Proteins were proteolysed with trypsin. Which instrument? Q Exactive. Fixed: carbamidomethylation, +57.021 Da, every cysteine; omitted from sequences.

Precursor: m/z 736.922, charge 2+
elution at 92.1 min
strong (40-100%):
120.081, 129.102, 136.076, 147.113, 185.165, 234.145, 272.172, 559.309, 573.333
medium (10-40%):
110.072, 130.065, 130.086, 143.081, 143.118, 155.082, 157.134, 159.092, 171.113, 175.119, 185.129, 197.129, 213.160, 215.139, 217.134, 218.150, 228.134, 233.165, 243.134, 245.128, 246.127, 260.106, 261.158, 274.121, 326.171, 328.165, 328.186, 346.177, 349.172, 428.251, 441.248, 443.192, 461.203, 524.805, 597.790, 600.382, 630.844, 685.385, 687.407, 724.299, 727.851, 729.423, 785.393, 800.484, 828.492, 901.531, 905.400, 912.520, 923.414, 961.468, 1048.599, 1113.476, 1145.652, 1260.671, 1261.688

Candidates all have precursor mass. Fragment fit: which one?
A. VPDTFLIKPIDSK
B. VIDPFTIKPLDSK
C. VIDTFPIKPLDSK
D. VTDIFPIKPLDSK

(B)
Matched b and y ions per candidate: 7 for A, 15 for B, 12 for C and 6 for D.

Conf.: firm
Peak labels: F immonium = 120.081 | y1-H2O = 129.102 | y1-NH3 = 130.086 | y1 = 147.113 | a2 = 185.165 | internal-TI-H2O = 197.129 | b2 = 213.160 | internal-TI = 215.139 | internal-PF-CO = 217.134 | y2 = 234.145 | internal-PF = 245.128 | internal-IDP = 326.171 | internal-PFT-H2O = 328.165 | b3 = 328.186 | internal-PFT = 346.177 | y3 = 349.172 | internal-DPFT = 461.203 | y9++ = 524.805 | y5 = 559.309 | y10++ = 573.333 | y11++ = 630.844 | y6 = 687.407 | y7 = 800.484 | y8 = 901.531 | y9 = 1048.599 | y10 = 1145.652 | y11 = 1260.671